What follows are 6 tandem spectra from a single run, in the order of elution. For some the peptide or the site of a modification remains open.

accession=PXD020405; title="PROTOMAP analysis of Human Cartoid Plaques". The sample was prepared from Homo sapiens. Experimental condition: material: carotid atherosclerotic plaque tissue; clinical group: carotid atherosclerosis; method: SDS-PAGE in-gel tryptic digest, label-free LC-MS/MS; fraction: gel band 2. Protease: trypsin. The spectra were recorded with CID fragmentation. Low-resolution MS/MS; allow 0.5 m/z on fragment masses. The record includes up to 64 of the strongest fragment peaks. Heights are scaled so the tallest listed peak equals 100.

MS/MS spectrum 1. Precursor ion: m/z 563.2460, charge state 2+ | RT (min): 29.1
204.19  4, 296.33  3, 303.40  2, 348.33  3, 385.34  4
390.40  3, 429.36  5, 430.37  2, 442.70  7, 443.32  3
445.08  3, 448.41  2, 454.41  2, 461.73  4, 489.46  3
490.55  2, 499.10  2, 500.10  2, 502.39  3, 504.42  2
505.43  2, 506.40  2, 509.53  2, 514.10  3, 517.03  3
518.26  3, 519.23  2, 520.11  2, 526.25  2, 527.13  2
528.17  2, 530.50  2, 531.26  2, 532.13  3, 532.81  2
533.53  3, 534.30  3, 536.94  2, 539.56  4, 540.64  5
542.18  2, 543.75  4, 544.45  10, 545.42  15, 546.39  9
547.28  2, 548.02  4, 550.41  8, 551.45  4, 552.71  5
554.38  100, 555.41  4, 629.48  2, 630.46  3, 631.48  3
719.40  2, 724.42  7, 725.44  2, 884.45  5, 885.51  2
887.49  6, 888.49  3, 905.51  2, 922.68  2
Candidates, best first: {"QLC[Carbamidomethyl]C[Propionamide]C[Carbamidomethyl]SVGK": "75%"}
Identified fragments:
204.19  4 [y2+], 296.33  3 [unknown], 303.40  2 [unknown], 348.33  3 [unknown], 385.34  4 [b3-NH3+]
390.40  3 [y4+], 429.36  5 [unknown], 430.37  2 [unknown], 442.70  7 [unknown], 443.32  3 [unknown]
445.08  3 [unknown], 448.41  2 [unknown], 454.41  2 [unknown], 461.73  4 [unknown], 489.46  3 [unknown]
490.55  2 [unknown], 499.10  2 [unknown], 500.10  2 [unknown], 502.39  3 [unknown], 504.42  2 [unknown]
505.43  2 [unknown], 506.40  2 [unknown], 509.53  2 [unknown], 514.10  3 [unknown], 517.03  3 [unknown]
518.26  3 [unknown], 519.23  2 [unknown], 520.11  2 [unknown], 526.25  2 [unknown], 527.13  2 [unknown]
528.17  2 [unknown], 530.50  2 [unknown], 531.26  2 [unknown], 532.13  3 [unknown], 532.81  2 [unknown]
533.53  3 [unknown], 534.30  3 [unknown], 536.94  2 [unknown], 539.56  4 [unknown], 540.64  5 [unknown]
542.18  2 [unknown], 543.75  4 [unknown], 544.45  10 [unknown], 545.42  15 [unknown], 546.39  9 [unknown]
547.28  2 [unknown], 548.02  4 [unknown], 550.41  8 [y5+], 551.45  4 [y5+ M+1], 552.71  5 [unknown]
554.38  100 [precursor-H2O++], 555.41  4 [unknown], 629.48  2 [unknown], 630.46  3 [unknown], 631.48  3 [unknown]
719.40  2 [unknown], 724.42  7 [y6+], 725.44  2 [y6+ M+1], 884.45  5 [y7+], 885.51  2 [y7+ M+1]
887.49  6 [unknown], 888.49  3 [unknown], 905.51  2 [unknown], 922.68  2 [unknown]

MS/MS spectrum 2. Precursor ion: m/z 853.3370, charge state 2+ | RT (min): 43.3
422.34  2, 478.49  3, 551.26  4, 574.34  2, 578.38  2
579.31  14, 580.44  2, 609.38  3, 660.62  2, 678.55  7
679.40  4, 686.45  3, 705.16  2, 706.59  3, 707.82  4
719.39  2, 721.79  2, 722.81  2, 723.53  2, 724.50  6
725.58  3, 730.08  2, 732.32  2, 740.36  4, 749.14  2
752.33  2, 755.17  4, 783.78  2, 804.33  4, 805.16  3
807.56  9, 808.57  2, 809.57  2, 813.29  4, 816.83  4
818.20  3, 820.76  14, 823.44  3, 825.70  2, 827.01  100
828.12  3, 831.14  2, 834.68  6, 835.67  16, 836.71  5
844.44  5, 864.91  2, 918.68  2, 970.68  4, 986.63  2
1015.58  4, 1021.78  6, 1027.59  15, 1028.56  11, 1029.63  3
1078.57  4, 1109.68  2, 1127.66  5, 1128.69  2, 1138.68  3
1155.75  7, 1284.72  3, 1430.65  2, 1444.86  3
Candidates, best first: {"C[Propionamide]SC[Carbamidomethyl]EQGYEVTSDEK": "75%"}
Identified fragments:
422.34  2 [b3+], 478.49  3 [y4+], 551.26  4 [b4+], 574.34  2 [unknown], 578.38  2 [unknown]
579.31  14 [y5+], 580.44  2 [y5+ M+1], 609.38  3 [unknown], 660.62  2 [unknown], 678.55  7 [y6+]
679.40  4 [b5+], 686.45  3 [unknown], 705.16  2 [unknown], 706.59  3 [unknown], 707.82  4 [unknown]
719.39  2 [b6-NH3+], 721.79  2 [unknown], 722.81  2 [unknown], 723.53  2 [unknown], 724.50  6 [unknown]
725.58  3 [unknown], 730.08  2 [unknown], 732.32  2 [unknown], 740.36  4 [unknown], 749.14  2 [unknown]
752.33  2 [unknown], 755.17  4 [unknown], 783.78  2 [unknown], 804.33  4 [unknown], 805.16  3 [unknown]
807.56  9 [y7+], 808.57  2 [y7+ M+1], 809.57  2 [unknown], 813.29  4 [unknown], 816.83  4 [unknown]
818.20  3 [unknown], 820.76  14 [unknown], 823.44  3 [unknown], 825.70  2 [unknown], 827.01  100 [unknown]
828.12  3 [unknown], 831.14  2 [unknown], 834.68  6 [unknown], 835.67  16 [unknown], 836.71  5 [unknown]
844.44  5 [unknown], 864.91  2 [unknown], 918.68  2 [unknown], 970.68  4 [y8+], 986.63  2 [unknown]
1015.58  4 [unknown], 1021.78  6 [unknown], 1027.59  15 [y9+], 1028.56  11 [b8+], 1029.63  3 [b8+ M+1]
1078.57  4 [unknown], 1109.68  2 [unknown], 1127.66  5 [b9+], 1128.69  2 [b9+ M+1], 1138.68  3 [y10-NH3+]
1155.75  7 [y10+], 1284.72  3 [y11+], 1430.65  2 [b12+], 1444.86  3 [y12+]

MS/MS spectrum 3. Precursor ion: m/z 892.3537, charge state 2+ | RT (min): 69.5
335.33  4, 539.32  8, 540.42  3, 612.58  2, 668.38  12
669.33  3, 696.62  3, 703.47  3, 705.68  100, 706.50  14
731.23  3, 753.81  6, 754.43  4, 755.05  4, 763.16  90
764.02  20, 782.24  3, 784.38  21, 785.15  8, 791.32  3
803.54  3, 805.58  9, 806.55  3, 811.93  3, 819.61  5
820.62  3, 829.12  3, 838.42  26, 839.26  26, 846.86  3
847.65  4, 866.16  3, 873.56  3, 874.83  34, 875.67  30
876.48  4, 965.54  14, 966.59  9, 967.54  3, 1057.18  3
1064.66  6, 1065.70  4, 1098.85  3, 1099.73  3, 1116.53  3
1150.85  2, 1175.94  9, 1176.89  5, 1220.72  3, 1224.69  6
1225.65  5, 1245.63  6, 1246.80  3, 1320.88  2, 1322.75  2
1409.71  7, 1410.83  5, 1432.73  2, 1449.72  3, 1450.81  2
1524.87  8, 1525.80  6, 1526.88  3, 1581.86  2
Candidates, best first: {"C[Carbamidomethyl]VN[Deamidated]GQC[Carbamidomethyl]VC[Carbamidomethyl]HEGFMGK": "95%"}
Monoisotopic mass: 1782.6946 Da
Error: -1.0 ppm
Source protein: Tenascin (TNC, P24821)
Order not fixed by the main ion series: C1-V2, G4-Q5, G11-F12, M13-K15
Identified fragments:
335.33  4 [y3+], 539.32  8 [y5+], 540.42  3 [y5+ M+1], 612.58  2 [unknown], 668.38  12 [y6+]
669.33  3 [y6+ M+1], 696.62  3 [unknown], 703.47  3 [b6-NH3+], 705.68  100 [y12++], 706.50  14 [unknown]
731.23  3 [unknown], 753.81  6 [unknown], 754.43  4 [unknown], 755.05  4 [unknown], 763.16  90 [y13++]
764.02  20 [unknown], 782.24  3 [unknown], 784.38  21 [unknown], 785.15  8 [unknown], 791.32  3 [unknown]
803.54  3 [unknown], 805.58  9 [y7+], 806.55  3 [y7+ M+1], 811.93  3 [unknown], 819.61  5 [unknown]
820.62  3 [unknown], 829.12  3 [unknown], 838.42  26 [unknown], 839.26  26 [unknown], 846.86  3 [unknown]
847.65  4 [unknown], 866.16  3 [unknown], 873.56  3 [unknown], 874.83  34 [unknown], 875.67  30 [unknown]
876.48  4 [unknown], 965.54  14 [y8+], 966.59  9 [y8+ M+1], 967.54  3 [unknown], 1057.18  3 [unknown]
1064.66  6 [y9+], 1065.70  4 [y9+ M+1], 1098.85  3 [unknown], 1099.73  3 [unknown], 1116.53  3 [b9+]
1150.85  2 [unknown], 1175.94  9 [unknown], 1176.89  5 [unknown], 1220.72  3 [unknown], 1224.69  6 [y10+]
1225.65  5 [y10+ M+1], 1245.63  6 [b10+], 1246.80  3 [b10+ M+1], 1320.88  2 [unknown], 1322.75  2 [unknown]
1409.71  7 [y12+], 1410.83  5 [y12+ M+1], 1432.73  2 [b12-NH3+], 1449.72  3 [b12+], 1450.81  2 [b12+ M+1]
1524.87  8 [y13+], 1525.80  6 [y13+ M+1], 1526.88  3 [unknown], 1581.86  2 [unknown]

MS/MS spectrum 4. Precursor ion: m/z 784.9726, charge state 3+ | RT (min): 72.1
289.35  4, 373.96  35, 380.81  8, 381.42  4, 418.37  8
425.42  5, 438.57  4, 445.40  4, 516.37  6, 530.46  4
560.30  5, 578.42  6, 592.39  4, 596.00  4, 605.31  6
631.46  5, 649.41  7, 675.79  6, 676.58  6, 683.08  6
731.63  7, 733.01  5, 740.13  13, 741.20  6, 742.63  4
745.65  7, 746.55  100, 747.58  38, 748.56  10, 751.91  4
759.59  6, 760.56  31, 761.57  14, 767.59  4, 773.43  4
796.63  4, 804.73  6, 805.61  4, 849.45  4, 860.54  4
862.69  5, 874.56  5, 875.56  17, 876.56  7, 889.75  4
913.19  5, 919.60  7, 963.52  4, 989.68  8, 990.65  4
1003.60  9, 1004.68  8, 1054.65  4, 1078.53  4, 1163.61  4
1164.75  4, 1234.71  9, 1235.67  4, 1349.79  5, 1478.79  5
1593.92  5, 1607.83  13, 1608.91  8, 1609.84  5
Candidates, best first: unknown

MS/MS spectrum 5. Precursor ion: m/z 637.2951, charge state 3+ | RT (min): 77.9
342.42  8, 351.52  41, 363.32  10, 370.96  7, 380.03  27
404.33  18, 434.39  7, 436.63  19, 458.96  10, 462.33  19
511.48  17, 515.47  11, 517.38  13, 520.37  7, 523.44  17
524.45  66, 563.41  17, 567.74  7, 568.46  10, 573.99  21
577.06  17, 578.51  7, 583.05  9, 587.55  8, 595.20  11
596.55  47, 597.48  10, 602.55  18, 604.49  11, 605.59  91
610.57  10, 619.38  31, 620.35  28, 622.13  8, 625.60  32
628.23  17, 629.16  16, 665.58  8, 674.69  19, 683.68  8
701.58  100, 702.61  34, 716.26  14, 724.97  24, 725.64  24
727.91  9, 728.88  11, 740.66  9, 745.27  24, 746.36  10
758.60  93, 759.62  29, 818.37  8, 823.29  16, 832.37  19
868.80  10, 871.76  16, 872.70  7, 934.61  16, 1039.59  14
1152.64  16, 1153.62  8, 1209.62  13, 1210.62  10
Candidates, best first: {"SC[Carbamidomethyl]DVTSNTC[Propionamide]LGPSIQTR": "85%"}
Monoisotopic mass: 1908.8670 Da
Error: -1.8 ppm
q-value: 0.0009
Source protein: Thrombospondin-2 (THBS2, P35442)
Order not fixed by the main ion series: S1-C2, S6-N7, Q15-T16
Identified fragments:
342.42  8 [unknown], 351.52  41 [y6++], 363.32  10 [b3+], 370.96  7 [unknown], 380.03  27 [y7++]
404.33  18 [y3+], 434.39  7 [a4+], 436.63  19 [y8++], 458.96  10 [unknown], 462.33  19 [b4+]
511.48  17 [b9-H2O++], 515.47  11 [unknown], 517.38  13 [y4+], 520.37  7 [b9++], 523.44  17 [y9++]
524.45  66 [unknown], 563.41  17 [b5+], 567.74  7 [b10-H2O++], 568.46  10 [unknown], 573.99  21 [y10++]
577.06  17 [b10++], 578.51  7 [unknown], 583.05  9 [unknown], 587.55  8 [unknown], 595.20  11 [unknown]
596.55  47 [b11-H2O++], 597.48  10 [unknown], 602.55  18 [unknown], 604.49  11 [y5+], 605.59  91 [b11++]
610.57  10 [unknown], 619.38  31 [unknown], 620.35  28 [unknown], 622.13  8 [unknown], 625.60  32 [unknown]
628.23  17 [unknown], 629.16  16 [unknown], 665.58  8 [unknown], 674.69  19 [y12++], 683.68  8 [y6-H2O+]
701.58  100 [y6+], 702.61  34 [y6+ M+1], 716.26  14 [unknown], 724.97  24 [y13++], 725.64  24 [unknown]
727.91  9 [unknown], 728.88  11 [unknown], 740.66  9 [unknown], 745.27  24 [unknown], 746.36  10 [unknown]
758.60  93 [y7+], 759.62  29 [y7+ M+1], 818.37  8 [unknown], 823.29  16 [unknown], 832.37  19 [y15++]
868.80  10 [b16++], 871.76  16 [y8+], 872.70  7 [y8+ M+1], 934.61  16 [unknown], 1039.59  14 [b9+]
1152.64  16 [b10+], 1153.62  8 [b10+ M+1], 1209.62  13 [b11+], 1210.62  10 [b11+ M+1]

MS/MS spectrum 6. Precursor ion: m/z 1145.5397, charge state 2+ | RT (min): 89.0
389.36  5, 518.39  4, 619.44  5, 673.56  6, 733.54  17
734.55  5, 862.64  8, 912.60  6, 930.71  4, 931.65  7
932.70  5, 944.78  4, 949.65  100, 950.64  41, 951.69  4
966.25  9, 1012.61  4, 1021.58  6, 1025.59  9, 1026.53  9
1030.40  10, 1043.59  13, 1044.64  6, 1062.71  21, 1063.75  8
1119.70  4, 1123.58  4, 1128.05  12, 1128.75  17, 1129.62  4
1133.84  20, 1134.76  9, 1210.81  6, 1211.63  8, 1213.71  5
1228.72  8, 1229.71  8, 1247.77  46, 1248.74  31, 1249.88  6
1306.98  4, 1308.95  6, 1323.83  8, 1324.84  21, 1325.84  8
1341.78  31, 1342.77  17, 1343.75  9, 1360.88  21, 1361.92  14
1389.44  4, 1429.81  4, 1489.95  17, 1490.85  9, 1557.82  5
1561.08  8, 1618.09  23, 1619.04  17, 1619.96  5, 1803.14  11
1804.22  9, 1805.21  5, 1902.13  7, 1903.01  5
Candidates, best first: {"GC[Propionamide]QQGQGAEINAISENTETLR": "70%"}
Identified fragments:
389.36  5 [y3+], 518.39  4 [y4+], 619.44  5 [y5+], 673.56  6 [b6+], 733.54  17 [y6+]
734.55  5 [y6+ M+1], 862.64  8 [y7+], 912.60  6 [b9-H2O+], 930.71  4 [b9+], 931.65  7 [y8-H2O+]
932.70  5 [y8-H2O+ M+1], 944.78  4 [unknown], 949.65  100 [y8+], 950.64  41 [y8+ M+1], 951.69  4 [unknown]
966.25  9 [y18++], 1012.61  4 [unknown], 1021.58  6 [unknown], 1025.59  9 [b10-H2O+], 1026.53  9 [unknown]
1030.40  10 [y19++], 1043.59  13 [b10+], 1044.64  6 [unknown], 1062.71  21 [y9+], 1063.75  8 [y9+ M+1]
1119.70  4 [unknown], 1123.58  4 [unknown], 1128.05  12 [unknown], 1128.75  17 [unknown], 1129.62  4 [unknown]
1133.84  20 [y10+], 1134.76  9 [y10+ M+1], 1210.81  6 [b12-H2O+], 1211.63  8 [b12-NH3+], 1213.71  5 [unknown]
1228.72  8 [b12+], 1229.71  8 [y11-H2O+], 1247.77  46 [y11+], 1248.74  31 [y11+ M+1], 1249.88  6 [unknown]
1306.98  4 [unknown], 1308.95  6 [unknown], 1323.83  8 [b13-H2O+], 1324.84  21 [b13-NH3+], 1325.84  8 [b13-NH3+ M+1]
1341.78  31 [b13+], 1342.77  17 [b13+ M+1], 1343.75  9 [unknown], 1360.88  21 [y12+], 1361.92  14 [y12+ M+1]
1389.44  4 [unknown], 1429.81  4 [unknown], 1489.95  17 [y13+], 1490.85  9 [y13+ M+1], 1557.82  5 [b15+]
1561.08  8 [y14+], 1618.09  23 [y15+], 1619.04  17 [y15+ M+1], 1619.96  5 [unknown], 1803.14  11 [y17+]
1804.22  9 [y17+ M+1], 1805.21  5 [unknown], 1902.13  7 [b18+], 1903.01  5 [b18+ M+1]